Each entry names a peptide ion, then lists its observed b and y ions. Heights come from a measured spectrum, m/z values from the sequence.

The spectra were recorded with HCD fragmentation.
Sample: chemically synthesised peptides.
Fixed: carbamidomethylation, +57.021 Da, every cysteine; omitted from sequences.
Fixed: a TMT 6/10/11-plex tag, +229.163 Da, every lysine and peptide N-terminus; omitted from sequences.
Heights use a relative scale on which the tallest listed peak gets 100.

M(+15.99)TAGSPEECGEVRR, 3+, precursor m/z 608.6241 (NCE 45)
166.114	1 (y(2)++)
175.119	100 (y(1))
215.648	23 (y(3)++)
280.169	2 (y(4)++)
308.680	7 (y(5)++)
331.220	3 (y(2))
377.206	5 (b(1))
388.695	28 (y(6)++)
430.288	11 (y(3))
453.217	20 (y(7)++)
478.253	11 (b(2))
517.738	2 (y(8)++)
549.290	5 (b(3))
559.331	2 (y(4))
566.264	32 (y(9)++)
606.312	12 (b(4))
609.780	8 (y(10)++)
616.353	8 (y(5))
638.291	8 (y(11)++)
673.810	49 (y(12)++)
693.344	18 (b(5))
724.333	12 (y(13)++)
776.383	10 (y(6))
905.426	7 (y(7))
919.439	2 (b(7))
1034.468	3 (y(8))
1131.521	7 (y(9))
1275.575	3 (y(11))

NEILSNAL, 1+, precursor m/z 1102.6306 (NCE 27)
344.213	14 (b(1))
473.256	50 (b(2))
517.298	1 (y(5))
586.340	93 (b(3))
630.382	1 (y(6))
699.424	100 (b(4))
786.456	50 (b(5))
900.499	56 (b(6))
971.536	81 (b(7))

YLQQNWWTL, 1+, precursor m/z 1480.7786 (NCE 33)
393.234	48 (b(1))
506.318	45 (b(2))
634.376	61 (b(3))
762.435	49 (b(4))
876.478	100 (b(5))
1062.557	64 (b(6))
1248.636	21 (b(7))
1349.684	10 (b(8))

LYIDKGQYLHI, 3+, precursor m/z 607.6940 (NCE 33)
269.161	61 (y(2))
343.254	7 (b(1))
382.245	6 (y(3))
506.318	3 (b(2))
544.327	6 (y(7)++)
545.308	2 (y(4))
546.347	9 (b(5)++)
574.858	6 (b(6)++)
619.402	2 (b(3))
638.887	52 (b(7)++)
658.382	1 (y(9)++)
720.419	83 (b(8)++)
734.429	8 (b(4))
739.914	2 (y(10)++)
776.961	100 (b(9)++)
845.490	2 (b(10)++)

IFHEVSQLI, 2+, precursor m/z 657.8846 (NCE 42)
132.102	5 (y(1))
245.186	5 (y(2))
343.254	24 (b(1))
378.716	100 (b(4)++)
428.250	18 (b(5)++)
471.766	12 (b(6)++)
490.323	70 (b(2))
535.795	3 (b(7)++)
627.382	42 (b(3))
756.424	28 (b(4))
855.493	6 (b(5))
942.525	3 (b(6))

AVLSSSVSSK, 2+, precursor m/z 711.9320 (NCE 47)
301.207	100 (b(1))
376.276	22 (y(1))
400.276	62 (b(2))
463.308	16 (y(2))
513.360	22 (b(3))
550.340	19 (y(3))
600.392	11 (b(4))
649.408	6 (y(4))
687.424	9 (b(5))
736.440	4 (y(5))
774.456	9 (b(6))
823.472	4 (y(6))
873.524	2 (b(7))
910.504	6 (y(7))
960.556	2 (b(8))
1023.588	2 (y(8))

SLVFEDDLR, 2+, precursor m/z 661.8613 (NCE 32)
175.119	14 (y(1))
288.203	100 (y(2))
317.202	7 (b(1))
403.230	14 (y(3))
430.286	11 (b(2))
518.257	3 (y(4))
529.355	16 (b(3))
676.423	7 (b(4))
794.368	3 (y(6))
805.466	6 (b(5))
893.436	4 (y(7))
920.493	14 (b(6))
1006.520	2 (y(8))
1035.520	56 (b(7))
1148.604	4 (b(8))